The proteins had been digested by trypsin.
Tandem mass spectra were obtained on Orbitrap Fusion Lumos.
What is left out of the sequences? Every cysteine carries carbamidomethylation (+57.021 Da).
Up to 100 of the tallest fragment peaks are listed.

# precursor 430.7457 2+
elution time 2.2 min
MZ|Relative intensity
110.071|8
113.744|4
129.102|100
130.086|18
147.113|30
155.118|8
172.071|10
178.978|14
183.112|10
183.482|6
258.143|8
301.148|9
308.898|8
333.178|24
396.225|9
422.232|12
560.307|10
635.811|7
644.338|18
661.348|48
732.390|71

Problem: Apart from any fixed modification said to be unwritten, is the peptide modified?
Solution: No reportable modification.

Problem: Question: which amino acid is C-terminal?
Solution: K = lysine.

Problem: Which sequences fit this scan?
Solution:
1) KATQVGEK | confident

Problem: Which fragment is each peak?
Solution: {"129.102": "y1-H2O", "130.086": "y1-NH3", "147.113": "y1", "183.112": "b2-NH3", "258.143": "y2-H2O", "333.178": "y3", "422.232": "p-NH3^2", "560.307": "y5", "644.338": "y6-NH3", "661.348": "y6", "732.390": "y7"}